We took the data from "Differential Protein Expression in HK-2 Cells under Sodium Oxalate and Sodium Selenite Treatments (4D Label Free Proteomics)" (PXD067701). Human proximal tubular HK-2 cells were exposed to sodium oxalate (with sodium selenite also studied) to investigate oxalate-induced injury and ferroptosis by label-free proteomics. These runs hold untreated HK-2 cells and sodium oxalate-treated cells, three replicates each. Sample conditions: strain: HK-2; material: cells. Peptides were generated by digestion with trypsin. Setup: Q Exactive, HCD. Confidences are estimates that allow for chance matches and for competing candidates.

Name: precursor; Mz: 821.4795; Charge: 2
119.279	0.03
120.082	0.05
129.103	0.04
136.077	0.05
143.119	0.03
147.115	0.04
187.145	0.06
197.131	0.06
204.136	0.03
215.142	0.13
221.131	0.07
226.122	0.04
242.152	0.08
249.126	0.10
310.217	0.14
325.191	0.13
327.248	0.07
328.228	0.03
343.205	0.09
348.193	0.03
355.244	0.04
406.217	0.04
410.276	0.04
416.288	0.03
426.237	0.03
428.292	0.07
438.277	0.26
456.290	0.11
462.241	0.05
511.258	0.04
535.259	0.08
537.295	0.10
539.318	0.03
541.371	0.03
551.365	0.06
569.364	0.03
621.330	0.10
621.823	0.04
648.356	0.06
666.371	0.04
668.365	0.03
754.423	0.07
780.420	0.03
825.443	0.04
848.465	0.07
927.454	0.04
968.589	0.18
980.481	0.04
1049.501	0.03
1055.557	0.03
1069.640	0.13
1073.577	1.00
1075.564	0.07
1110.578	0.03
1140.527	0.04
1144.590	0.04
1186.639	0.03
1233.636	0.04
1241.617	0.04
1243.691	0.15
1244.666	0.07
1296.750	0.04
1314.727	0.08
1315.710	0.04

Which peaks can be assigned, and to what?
[(1073.577, "y9"), (438.277, "b5-H2O"), (1243.691, "y11"), (310.217, "b3-H2O"), (215.142, "b2"), (456.290, "b5"), (537.295, "y9++"), (343.205, "int TIAG"), (1314.727, "y12"), (242.152, "int IAG"), (535.259, "y4"), (428.292, "a5"), (848.465, "y7"), (648.356, "y5"), (551.365, "b6-H2O"), (197.131, "b2-H2O"), (187.145, "a2"), (129.103, "y1-H2O"), (147.115, "y1"), (226.122, "int PQ"), (406.217, "y3"), (328.228, "b3"), (1055.557, "y9-H2O"), (569.364, "b6")]

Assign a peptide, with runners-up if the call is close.
1) ITIAGIPQSIIEC(+57.02)VK 0.99

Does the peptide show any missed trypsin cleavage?
Count: 0.

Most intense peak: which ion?
Identity of m/z 1073.577: y9 - the last 9 residues (PQSIIECVK), charge 1+.

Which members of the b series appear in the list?
b2, b3, b5 and b6.